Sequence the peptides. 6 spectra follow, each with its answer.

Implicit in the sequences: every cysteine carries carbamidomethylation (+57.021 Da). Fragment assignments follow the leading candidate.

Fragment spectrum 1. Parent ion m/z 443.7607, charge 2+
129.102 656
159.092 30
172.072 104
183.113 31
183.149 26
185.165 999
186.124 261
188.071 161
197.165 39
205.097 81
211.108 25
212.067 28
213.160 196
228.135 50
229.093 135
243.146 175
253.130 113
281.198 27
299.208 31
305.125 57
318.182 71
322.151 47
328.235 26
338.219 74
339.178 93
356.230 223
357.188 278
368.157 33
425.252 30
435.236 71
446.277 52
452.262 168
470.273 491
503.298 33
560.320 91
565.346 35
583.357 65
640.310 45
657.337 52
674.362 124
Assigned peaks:
205.097,y1 +W
318.182,y2 +I
446.277,y3 +K
503.298,y4 +G
560.320,y5 +G
674.362,y6 +N
213.160,b2 +VL
657.337,y6-NH3
185.165,a2
299.208,a3
229.093,internal-NGG
243.146,internal-GGK
356.230,internal-GGKI
357.188,internal-NGGK
159.092,imm W
Candidate peptides:
1. VLNGGKIW (99%)
Calculated monoisotopic mass: 885.5072 Da | Intensity explained: 48%

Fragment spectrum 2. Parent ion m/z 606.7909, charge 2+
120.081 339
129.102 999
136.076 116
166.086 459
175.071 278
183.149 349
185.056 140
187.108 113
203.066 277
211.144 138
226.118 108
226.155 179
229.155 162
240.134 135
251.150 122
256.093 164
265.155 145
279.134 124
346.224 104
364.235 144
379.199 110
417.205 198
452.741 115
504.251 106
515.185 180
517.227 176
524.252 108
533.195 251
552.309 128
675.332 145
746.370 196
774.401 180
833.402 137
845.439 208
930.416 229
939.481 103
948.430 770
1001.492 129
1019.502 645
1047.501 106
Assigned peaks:
166.086,y1 +F
265.155,y2 +V
939.481,y8
203.066,b2 +DS
517.227,b5 +AKD
746.370,b7 +KT
833.402,b8 +S
417.205,b8^2
948.430,b9 +D
1047.501,b10 +V
524.252,b10^2
185.056,b2-H2O
256.093,b3-H2O
930.416,b9-H2O
175.071,a2
1019.502,a10
120.081,imm F
Candidate peptides:
1. DSAKDKTSDVF (99%)
Calculated monoisotopic mass: 1211.5670 Da | Intensity explained: 51%

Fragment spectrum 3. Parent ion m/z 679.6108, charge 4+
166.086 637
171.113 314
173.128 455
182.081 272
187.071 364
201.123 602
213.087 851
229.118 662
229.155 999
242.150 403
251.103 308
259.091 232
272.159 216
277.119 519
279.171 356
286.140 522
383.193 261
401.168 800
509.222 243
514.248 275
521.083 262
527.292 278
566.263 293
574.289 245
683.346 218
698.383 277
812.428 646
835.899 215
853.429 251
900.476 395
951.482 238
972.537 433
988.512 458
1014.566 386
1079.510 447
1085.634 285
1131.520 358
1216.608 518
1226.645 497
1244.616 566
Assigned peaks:
229.155,y2 +PL
972.537,y9
853.429,y15^2
187.071,b2 +GE
286.140,b3 +V
698.383,b7
812.428,b8 +N
401.168,internal-AVDD
Candidate peptides:
1. GEVVKGQNVVDYIDNLAVDDKSKPL (90%)
Calculated monoisotopic mass: 2714.4127 Da | Intensity explained: 26%

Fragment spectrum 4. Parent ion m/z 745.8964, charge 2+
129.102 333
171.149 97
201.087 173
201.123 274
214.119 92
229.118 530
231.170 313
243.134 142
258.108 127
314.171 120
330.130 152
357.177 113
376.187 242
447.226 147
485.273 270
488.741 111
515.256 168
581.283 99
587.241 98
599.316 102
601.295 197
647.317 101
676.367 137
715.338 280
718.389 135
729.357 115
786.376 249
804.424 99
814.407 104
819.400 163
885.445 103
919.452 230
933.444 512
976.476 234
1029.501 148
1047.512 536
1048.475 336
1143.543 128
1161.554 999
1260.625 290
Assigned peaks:
231.170,y2 +VL
229.118,b2 +ID
376.187,b3 +F
447.226,b4 +A
676.367,b6 +KT
804.424,b8 +GA
919.452,b9 +D
976.476,b10 +G
488.741,b10^2
1047.512,b11 +A
1161.554,b12 +N
581.283,b12^2
1260.625,b13 +V
1029.501,b11-H2O
515.256,b11-H2O^2
1143.543,b12-H2O
201.123,a2
214.119,internal-NV
Candidate peptides:
1. IDFAKTGADGANVVL (99%)
Calculated monoisotopic mass: 1489.7777 Da | Intensity explained: 54%

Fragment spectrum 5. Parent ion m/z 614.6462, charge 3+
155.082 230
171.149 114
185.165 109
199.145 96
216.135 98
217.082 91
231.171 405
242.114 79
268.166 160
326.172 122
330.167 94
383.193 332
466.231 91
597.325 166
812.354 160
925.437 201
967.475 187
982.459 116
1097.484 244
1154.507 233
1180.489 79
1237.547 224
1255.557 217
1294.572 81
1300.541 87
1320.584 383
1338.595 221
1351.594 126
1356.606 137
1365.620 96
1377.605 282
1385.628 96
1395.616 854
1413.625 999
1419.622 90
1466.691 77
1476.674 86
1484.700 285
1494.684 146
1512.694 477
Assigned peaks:
231.171,y2 +VL
216.135,b2 +SK
812.354,b7
925.437,b8 +I
982.459,b9 +G
1097.484,b10 +D
1154.507,b11 +G
1255.557,b12 +T
1356.606,b13 +T
1413.625,b14 +G
1512.694,b15 +V
1237.547,b12-H2O
1338.595,b13-H2O
1395.616,b14-H2O
1494.684,b15-H2O
1385.628,a14
1484.700,a15
171.149,internal-VV-CO
199.145,internal-VV
Candidate peptides:
1. SKSQDHEIGDGTTGVVVL (99%)
Calculated monoisotopic mass: 1840.9167 Da | Intensity explained: 64%

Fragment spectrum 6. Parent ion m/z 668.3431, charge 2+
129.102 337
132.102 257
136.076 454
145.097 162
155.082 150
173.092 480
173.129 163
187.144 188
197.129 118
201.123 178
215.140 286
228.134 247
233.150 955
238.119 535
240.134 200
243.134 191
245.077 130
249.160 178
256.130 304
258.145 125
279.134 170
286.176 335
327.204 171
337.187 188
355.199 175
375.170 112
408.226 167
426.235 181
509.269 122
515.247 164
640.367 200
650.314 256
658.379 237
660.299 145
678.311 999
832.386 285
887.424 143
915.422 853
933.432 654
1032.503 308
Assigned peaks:
132.102,y1 +L
233.150,y2 +T
658.379,y7
258.145,b2 +KE
515.247,b5 +EAG
678.311,b6 +Y
832.386,b8 +PG
933.432,b9 +T
1032.503,b10 +V
215.140,y2-H2O
286.176,y3-H2O
640.367,y7-H2O
240.134,b2-H2O
660.299,b6-H2O
915.422,b9-H2O
650.314,a6
145.097,internal-AT-CO
155.082,internal-PG
173.092,internal-AT
173.129,internal-TV-CO
201.123,internal-TV
238.119,internal-PGT-H2O
256.130,internal-PGT
355.199,internal-PGTV
375.170,internal-GYPG
426.235,internal-PGTVA
136.076,imm Y
Candidate peptides:
1. KEEAGYPGTVATL (99%)
Calculated monoisotopic mass: 1334.6718 Da | Intensity explained: 80%

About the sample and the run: Source organism: Caenorhabditis elegans. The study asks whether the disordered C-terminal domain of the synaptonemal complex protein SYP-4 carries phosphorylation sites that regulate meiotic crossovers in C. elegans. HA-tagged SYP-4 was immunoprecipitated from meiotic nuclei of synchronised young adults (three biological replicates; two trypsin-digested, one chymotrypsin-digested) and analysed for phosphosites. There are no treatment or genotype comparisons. The proteins had been digested by chymotrypsin.